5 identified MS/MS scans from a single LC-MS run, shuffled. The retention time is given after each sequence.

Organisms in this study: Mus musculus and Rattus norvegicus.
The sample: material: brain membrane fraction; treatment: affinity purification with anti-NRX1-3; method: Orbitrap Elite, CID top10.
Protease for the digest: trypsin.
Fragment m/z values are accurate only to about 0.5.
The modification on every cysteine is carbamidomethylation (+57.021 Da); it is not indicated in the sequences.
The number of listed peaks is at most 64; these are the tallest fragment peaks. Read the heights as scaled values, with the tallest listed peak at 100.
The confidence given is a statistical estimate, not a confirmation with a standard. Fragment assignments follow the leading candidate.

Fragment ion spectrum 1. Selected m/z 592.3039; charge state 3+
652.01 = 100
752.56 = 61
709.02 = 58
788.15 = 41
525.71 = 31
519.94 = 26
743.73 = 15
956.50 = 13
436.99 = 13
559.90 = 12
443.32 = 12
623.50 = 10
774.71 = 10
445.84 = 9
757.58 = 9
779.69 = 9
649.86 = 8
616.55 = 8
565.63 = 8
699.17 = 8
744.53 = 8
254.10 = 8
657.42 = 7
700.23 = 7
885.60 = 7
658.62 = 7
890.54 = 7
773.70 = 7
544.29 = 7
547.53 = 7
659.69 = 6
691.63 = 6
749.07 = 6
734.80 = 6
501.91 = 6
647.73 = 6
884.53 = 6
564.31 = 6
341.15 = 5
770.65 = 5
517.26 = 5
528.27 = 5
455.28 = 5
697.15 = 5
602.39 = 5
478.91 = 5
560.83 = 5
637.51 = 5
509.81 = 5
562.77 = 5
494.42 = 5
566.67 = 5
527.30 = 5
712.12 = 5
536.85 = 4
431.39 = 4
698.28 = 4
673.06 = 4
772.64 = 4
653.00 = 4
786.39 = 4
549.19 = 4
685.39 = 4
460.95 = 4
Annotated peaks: 652.01 = y11²⁺, 752.56 = y13²⁺, 709.02 = y12²⁺, 788.15 = y14²⁺, 525.71 = y14³⁺, 623.50 = y10²⁺, 757.58 = b14²⁺, 254.10 = b3-H2O, 341.15 = b4-H2O, 517.26 = y8²⁺
Match: EAASNGVLLLMEREDK
ID confidence: firm
Retention time: 56.7 min

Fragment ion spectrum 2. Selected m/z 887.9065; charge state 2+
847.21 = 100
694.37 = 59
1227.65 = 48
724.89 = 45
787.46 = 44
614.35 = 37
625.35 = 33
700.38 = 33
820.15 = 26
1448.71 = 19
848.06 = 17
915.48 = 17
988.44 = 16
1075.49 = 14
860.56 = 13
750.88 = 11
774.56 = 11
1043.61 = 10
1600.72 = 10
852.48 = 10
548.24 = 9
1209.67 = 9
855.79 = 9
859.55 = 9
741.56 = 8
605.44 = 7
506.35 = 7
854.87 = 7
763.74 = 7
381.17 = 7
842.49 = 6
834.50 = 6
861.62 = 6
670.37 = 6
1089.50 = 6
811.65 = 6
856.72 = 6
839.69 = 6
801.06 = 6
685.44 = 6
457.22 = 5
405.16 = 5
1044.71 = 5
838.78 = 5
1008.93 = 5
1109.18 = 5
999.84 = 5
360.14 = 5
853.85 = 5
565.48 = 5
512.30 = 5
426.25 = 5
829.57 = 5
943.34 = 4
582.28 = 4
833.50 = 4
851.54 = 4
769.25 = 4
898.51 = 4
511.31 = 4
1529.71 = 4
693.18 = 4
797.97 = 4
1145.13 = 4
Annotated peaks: 694.37 = y12²⁺, 1227.65 = y11, 787.46 = y7, 614.35 = y11²⁺, 700.38 = y6, 915.48 = y8, 988.44 = b8, 1075.49 = b9, 860.56 = b7, 750.88 = y13²⁺, 1043.61 = y9, 1600.72 = b14, 548.24 = b4, 1209.67 = y11-H2O, 842.49 = b7-H2O, 861.62 = b7 13C, 457.22 = y4-NH3, 1044.71 = y9 13C, 360.14 = a3, 898.51 = y8-NH3, 1529.71 = b13
Match: (-17.03)-QYLCPSQQSPEDLAR
ID confidence: firm
Retention time: 52.8 min

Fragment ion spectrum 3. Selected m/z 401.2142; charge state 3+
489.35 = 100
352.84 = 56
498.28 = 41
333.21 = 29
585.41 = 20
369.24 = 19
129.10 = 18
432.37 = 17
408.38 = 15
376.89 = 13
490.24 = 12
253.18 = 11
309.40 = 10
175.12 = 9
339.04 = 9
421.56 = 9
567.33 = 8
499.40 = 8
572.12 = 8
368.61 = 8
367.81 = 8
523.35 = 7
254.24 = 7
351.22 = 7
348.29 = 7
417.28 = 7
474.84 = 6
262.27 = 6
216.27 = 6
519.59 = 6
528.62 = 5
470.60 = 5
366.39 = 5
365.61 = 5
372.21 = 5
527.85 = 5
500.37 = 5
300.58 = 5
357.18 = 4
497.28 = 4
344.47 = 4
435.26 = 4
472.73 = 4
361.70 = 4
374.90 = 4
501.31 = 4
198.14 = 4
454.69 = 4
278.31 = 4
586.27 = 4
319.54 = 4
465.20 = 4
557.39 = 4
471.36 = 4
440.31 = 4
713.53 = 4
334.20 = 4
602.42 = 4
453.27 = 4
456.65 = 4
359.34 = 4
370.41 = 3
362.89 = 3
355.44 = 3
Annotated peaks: 489.35 = y5, 352.84 = y7²⁺, 498.28 = b4, 333.21 = y3, 585.41 = b5, 369.24 = b3, 129.10 = a1, 432.37 = y4, 408.38 = y8-H2O²⁺, 376.89 = b7-H2O²⁺, 490.24 = y5 13C, 309.40 = y6²⁺, 175.12 = y1, 567.33 = b5-H2O, 499.40 = b4 13C, 523.35 = y10²⁺, 351.22 = b3-H2O, 417.28 = y8²⁺, 474.84 = y9²⁺, 262.27 = y2, 435.26 = b8²⁺, 586.27 = b5 13C, 370.41 = b3 13C
Match: RPDESKGVASR
ID confidence: firm
Retention time: 10.7 min

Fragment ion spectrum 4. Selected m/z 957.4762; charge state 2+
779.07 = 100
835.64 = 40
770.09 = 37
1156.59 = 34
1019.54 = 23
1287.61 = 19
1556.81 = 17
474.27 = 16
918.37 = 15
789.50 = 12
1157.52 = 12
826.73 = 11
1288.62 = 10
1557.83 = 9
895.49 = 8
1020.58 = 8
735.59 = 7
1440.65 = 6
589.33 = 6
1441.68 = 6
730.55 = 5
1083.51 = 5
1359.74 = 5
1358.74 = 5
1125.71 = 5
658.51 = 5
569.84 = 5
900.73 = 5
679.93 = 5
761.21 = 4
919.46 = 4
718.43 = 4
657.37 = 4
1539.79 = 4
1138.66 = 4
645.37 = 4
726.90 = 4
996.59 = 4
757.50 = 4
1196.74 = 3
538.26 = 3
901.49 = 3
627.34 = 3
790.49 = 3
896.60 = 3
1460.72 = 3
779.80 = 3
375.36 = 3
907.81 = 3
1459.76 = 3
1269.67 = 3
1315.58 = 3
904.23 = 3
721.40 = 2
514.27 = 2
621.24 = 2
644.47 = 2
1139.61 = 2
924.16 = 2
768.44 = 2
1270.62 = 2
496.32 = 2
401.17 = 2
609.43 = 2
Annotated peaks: 779.07 = y14²⁺, 835.64 = y15²⁺, 770.09 = y14-H2O²⁺, 1156.59 = y10, 1019.54 = y9, 1287.61 = y11, 1556.81 = y14, 474.27 = y4, 918.37 = y8, 789.50 = y7, 1157.52 = y10 13C, 826.73 = y15-H2O²⁺, 1288.62 = y11 13C, 1557.83 = y14 13C, 895.49 = b8, 1020.58 = y9 13C, 1440.65 = b13, 589.33 = y5, 1359.74 = y12 13C, 1358.74 = y12, 1125.71 = b10, 679.93 = y12²⁺, 919.46 = y8 13C, 718.43 = y6, 1138.66 = y10-H2O, 996.59 = b9, 1196.74 = b11, 538.26 = b5-H2O, 627.34 = b6, 790.49 = y7 13C, 896.60 = b8 13C, 1460.72 = y13 13C, 375.36 = y3, 1459.76 = y13, 1269.67 = y11-H2O, 644.47 = y11²⁺, 609.43 = b6-H2O
Match: IMLPTAMHTEAEDVSLR
ID confidence: firm
Retention time: 55.7 min

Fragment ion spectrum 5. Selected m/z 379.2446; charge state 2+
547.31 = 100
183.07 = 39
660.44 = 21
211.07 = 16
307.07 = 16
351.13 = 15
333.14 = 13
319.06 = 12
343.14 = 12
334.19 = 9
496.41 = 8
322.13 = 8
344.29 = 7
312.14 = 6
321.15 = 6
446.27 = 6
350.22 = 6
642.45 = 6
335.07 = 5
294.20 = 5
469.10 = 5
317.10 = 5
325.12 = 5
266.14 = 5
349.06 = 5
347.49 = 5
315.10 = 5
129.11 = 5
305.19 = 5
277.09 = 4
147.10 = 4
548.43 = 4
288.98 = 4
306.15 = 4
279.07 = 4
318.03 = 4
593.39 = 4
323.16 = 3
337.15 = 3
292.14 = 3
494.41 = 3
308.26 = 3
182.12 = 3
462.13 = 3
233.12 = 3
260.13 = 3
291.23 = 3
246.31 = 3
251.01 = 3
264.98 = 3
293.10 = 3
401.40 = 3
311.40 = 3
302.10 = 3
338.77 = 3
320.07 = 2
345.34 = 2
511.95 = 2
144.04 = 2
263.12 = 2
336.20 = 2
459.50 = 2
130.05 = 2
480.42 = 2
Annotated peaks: 547.31 = y5, 183.07 = a2, 660.44 = y6, 211.07 = b2, 312.14 = b3, 446.27 = y4, 294.20 = b3-H2O, 129.11 = y1-H2O, 147.10 = y1, 548.43 = y5 13C, 593.39 = b6-H2O, 260.13 = y2
Match: PLTVSLK
ID confidence: good
Not ruled out: LPTLSVK - speculative
The fragments do not clearly separate these candidates.
Retention time: 58.7 min